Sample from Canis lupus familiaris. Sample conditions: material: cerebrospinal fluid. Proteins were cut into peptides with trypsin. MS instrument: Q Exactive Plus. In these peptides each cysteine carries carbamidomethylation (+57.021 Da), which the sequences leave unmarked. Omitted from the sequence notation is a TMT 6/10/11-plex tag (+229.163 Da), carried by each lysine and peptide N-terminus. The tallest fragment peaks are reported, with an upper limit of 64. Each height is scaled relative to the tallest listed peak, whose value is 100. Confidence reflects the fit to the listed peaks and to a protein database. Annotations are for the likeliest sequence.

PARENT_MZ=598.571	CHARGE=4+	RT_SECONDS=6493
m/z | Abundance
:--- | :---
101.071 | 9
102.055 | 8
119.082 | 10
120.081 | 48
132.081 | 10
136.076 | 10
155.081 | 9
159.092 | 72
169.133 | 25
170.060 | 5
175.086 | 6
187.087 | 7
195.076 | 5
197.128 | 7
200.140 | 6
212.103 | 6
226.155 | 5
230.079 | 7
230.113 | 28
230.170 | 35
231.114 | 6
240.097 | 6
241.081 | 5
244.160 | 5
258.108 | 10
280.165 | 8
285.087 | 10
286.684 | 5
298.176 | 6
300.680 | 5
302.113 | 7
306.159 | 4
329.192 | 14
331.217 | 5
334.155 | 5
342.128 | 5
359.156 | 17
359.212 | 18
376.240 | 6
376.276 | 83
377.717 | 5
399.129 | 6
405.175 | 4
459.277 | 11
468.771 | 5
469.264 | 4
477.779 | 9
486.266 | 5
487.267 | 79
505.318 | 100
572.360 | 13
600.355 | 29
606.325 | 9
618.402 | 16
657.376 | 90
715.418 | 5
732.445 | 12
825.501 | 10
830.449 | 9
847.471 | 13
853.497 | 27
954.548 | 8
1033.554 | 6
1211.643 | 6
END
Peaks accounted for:
m/z 101.07: immonium Q
m/z 102.06: immonium E
m/z 120.08: immonium F
m/z 155.08: int GP
m/z 159.09: immonium W
m/z 169.13: int PV-CO
m/z 197.13: int PV
m/z 212.10: int TQ-H2O
m/z 230.08: int DN
m/z 230.11: int TQ
m/z 230.17: cleaved tag
m/z 231.11: int TQ M+1
m/z 240.10: int QE-H2O
m/z 244.16: y2-H2O++
m/z 258.11: int QE
m/z 280.17: int PVT-H2O
m/z 298.18: int PVT
m/z 302.11: int WD
m/z 306.16: int FW-CO
m/z 331.22: a1
m/z 334.16: int FW
m/z 359.16: int TQE
m/z 359.21: b1
m/z 376.28: y1
m/z 405.18: int QEF
m/z 459.28: a2
m/z 469.26: b2-H2O
m/z 487.27: b2
m/z 505.32: y2
m/z 572.36: a3
m/z 600.36: b3
m/z 618.40: y3
m/z 657.38: b4
m/z 715.42: y4-NH3
m/z 732.45: y4
m/z 825.50: a6
m/z 830.45: y5-NH3
m/z 847.47: y5
m/z 853.50: b6
m/z 954.55: b7
m/z 1033.55: y6
m/z 1211.64: b9
Potential peptides:
#1 EQIGPVTQEFWDNLEK (confidence 0.95)
Elemental formula: C103[13C]8H169N23[15N]2O33 | Calculated mass: 2390.2524 Da | Matched intensity: 85% | Cleavages seen: 13 of 15 | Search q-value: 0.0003 | Observed mass: 2390.255 Da